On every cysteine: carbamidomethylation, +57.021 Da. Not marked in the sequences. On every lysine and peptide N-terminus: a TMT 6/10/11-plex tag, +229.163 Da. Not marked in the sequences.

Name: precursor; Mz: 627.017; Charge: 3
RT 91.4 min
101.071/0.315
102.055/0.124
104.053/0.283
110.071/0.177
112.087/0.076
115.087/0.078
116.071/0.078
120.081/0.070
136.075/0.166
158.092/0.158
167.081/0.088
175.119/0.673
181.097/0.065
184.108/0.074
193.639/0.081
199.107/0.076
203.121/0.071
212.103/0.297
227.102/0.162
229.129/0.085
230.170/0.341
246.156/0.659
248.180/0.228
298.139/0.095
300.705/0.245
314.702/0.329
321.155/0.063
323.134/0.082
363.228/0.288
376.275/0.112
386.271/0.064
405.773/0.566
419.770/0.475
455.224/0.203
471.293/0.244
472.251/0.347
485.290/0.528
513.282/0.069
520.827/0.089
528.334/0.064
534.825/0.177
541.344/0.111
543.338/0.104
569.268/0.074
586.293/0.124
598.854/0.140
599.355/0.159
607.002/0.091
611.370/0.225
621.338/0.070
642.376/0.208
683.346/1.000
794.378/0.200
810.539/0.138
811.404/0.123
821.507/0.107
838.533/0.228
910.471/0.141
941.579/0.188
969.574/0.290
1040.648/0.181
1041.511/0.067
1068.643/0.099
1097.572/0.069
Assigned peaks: y1 at 175.119; y2 at 246.156; y4 at 472.251; y5 at 586.293; y6 at 683.346; y7 at 811.404; y8 at 910.471; y9 at 1041.511; b1 at 386.271; b1(2+) at 193.639; b3(2+) at 314.702; b4(2+) at 363.228; b5 at 838.533; b5(2+) at 419.770; b6 at 969.574; b6(2+) at 485.290; b7 at 1068.643; b7(2+) at 534.825; b8(2+) at 598.854; y1-NH3 at 158.092; y2-NH3 at 229.129; y4-NH3 at 455.224; y5-NH3 at 569.268; y7-NH3 at 794.378; b3-NH3 at 611.370; b5-NH3 at 821.507; a5 at 810.539; a6 at 941.579; a7 at 1040.648; parent-NH3(3+) at 621.338; internal PN-CO at 184.108; internal EP-CO at 199.107; internal PN at 212.103; internal EP at 227.102; internal PEA at 298.139; Imm-Q at 101.071; Imm-E at 102.055; Imm-M at 104.053; Imm-R-NH3 at 112.087; tag ion at 230.170; b8(2+) M+1 at 599.355
ID: RLEPLMVQPNPEAR (secure)
Calculated mass: 1878.0348 Da
Matched intensity: 75%
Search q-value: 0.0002
Taxon: Mus musculus
Order not shown by the fragments: L2-E3, P11-E12

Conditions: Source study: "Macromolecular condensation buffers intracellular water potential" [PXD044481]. Organism: Mus musculus. Primary mouse lung fibroblasts were adapted for two weeks to different temperatures and medium osmolarities to study proteome and phosphoproteome adaptation to changes in water potential. Ten samples (five conditions in duplicate) were TMT-labelled, pooled and fractionated. Sample conditions: material: primary lung fibroblasts; tmt channels: control, hypoosmotic, hyperosmotic, low temperature, high temperature (duplicates) mixed in one run. Digest: trypsin. Spectra were recorded on Q Exactive using HCD fragmentation.